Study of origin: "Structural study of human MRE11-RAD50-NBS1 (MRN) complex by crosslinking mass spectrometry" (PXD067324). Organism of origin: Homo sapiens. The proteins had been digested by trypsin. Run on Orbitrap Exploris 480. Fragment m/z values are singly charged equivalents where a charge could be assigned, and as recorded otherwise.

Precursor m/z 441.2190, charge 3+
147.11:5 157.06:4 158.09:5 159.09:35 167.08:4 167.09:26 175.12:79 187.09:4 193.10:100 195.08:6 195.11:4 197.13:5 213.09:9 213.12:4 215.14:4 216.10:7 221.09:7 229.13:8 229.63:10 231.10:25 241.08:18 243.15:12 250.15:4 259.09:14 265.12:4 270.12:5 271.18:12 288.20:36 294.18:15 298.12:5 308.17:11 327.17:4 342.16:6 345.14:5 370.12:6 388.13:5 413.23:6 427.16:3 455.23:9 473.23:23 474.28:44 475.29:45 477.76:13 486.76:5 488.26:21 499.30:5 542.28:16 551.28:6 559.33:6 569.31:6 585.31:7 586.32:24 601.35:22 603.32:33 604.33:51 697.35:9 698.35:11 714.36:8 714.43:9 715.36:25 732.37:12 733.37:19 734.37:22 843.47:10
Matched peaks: 147.11 -> y1, 294.18 -> y2, 488.26 -> y3, 601.35 -> y4, 714.43 -> y5, 843.47 -> y6, 486.76 -> y7++, 551.28 -> y8++, 221.09 -> b2, 413.23 -> y6-H2O++, 477.76 -> y7-H2O++, 542.28 -> y8-H2O++, 193.10 -> a2, 370.12 -> int. EEE-H2O, 388.13 -> int. EEE
Candidate peptides: {"GYEEEIIH[Carbamidomethyl]FK": "fairly confident, 90%"}
Theoretical neutral mass: 1320.6350 Da
Precursor error: +0.1 ppm
Matched intensity: 25%
Bond coverage: 8 of 9
Order taken from the database: G1-Y2